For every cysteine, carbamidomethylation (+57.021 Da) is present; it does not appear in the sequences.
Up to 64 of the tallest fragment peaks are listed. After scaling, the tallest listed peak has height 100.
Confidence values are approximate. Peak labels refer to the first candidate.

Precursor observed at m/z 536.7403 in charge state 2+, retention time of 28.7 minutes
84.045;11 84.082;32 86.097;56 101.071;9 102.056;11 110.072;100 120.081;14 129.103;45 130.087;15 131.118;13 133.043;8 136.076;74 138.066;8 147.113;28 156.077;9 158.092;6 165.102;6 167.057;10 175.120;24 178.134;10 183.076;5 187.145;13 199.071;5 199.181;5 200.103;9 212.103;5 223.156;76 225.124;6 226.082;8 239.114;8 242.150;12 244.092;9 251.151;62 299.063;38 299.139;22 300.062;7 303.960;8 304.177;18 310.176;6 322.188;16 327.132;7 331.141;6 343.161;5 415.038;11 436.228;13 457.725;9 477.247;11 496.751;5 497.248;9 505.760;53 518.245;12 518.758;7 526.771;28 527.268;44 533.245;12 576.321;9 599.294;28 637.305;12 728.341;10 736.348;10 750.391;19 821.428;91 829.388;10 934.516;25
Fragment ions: {"y1+": 175.120, "y2+": 322.188, "y3+": 436.228, "y4+": 599.294, "y5+": 728.341, "y6+": 829.388, "b2+": 244.092, "y1-NH3+": 158.092, "y2-H2O+": 304.177, "b2-H2O+": 226.082, "b3-H2O+": 327.132, "a1+": 102.056, "imm. E-H2O": 84.045, "imm. F": 120.081, "imm. Y": 136.076}
ID: ENTEYNFR
Assignment confidence: high, 99%
Also possible: none close
Error: +3.6 ppm
Intensity explained: 20%
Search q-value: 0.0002
Measured neutral mass: 1071.466 Da
Order taken from the database: E1-N2
Apparently also in the isolation window: HLALSNNFR, 2+, precursor 536.29. Ions: b2+ 251.151, y5+ 637.305, b7+ 750.391, y7+ 821.428, y8+ 934.516

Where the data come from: Biological source: Mus musculus. Proteins were proteolysed with trypsin. Instrument and fragmentation method: Q Exactive HF, HCD.